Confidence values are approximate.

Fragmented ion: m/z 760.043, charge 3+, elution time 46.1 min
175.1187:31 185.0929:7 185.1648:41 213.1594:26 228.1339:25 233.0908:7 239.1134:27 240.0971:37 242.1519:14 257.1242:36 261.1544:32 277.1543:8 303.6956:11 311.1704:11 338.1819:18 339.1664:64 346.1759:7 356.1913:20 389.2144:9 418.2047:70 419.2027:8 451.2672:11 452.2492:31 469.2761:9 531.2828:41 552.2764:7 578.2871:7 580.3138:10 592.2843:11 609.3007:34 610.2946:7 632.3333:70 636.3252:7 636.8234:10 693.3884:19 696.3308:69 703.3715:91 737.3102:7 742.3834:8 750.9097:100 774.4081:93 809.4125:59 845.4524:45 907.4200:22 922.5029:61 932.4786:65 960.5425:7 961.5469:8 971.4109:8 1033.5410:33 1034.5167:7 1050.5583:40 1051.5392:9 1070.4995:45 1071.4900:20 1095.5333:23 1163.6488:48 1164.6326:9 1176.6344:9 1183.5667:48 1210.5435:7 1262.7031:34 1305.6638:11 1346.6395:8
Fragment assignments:
m/z 175.12: y(1)
m/z 418.20: y(4)
m/z 531.28: y(5)
m/z 632.33: y(6)
m/z 703.37: y(7)
m/z 774.41: y(8)
m/z 845.45: y(9)
m/z 932.48: y(10)
m/z 1095.53: y(11)
m/z 228.13: b(2)
m/z 737.31: b(7)
m/z 907.42: b(9)
m/z 1070.50: b(10)
m/z 1183.57: b(11)
m/z 592.28: b(11)^2
m/z 1346.64: b(12)
Best hit: VQDEAGHGLYLYSAAATLGADR
ID confidence: 99%
Modifications: none | Calculated monoisotopic mass: 2277.1026 Da | Share of listed intensity explained: 39% | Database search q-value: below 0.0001 | Taxon: Amycolatopsis mediterranei | Stretches of unproven order: V1-Q2, D3-H7, G8-L9, G19-D21
Apparently also in the isolation window: QQVLQLLSGYQGGK (2+, m/z 759.92): b(2) 257.12, y(3) 261.15, b(3) 356.19, y(4) 389.21, b(4) 469.28, y(5) 552.28, y(6) 609.30, y(7) 696.33, y(8) 809.41, y(9) 922.50, y(10) 1050.56, y(12) 1262.70

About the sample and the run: Biological source: Amycolatopsis mediterranei S699. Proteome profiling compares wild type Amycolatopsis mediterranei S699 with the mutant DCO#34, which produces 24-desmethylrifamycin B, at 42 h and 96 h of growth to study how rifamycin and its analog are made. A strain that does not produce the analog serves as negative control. Sample conditions: material: cells. Protein digestion was performed with trypsin. Tandem mass spectra were obtained on Q Exactive.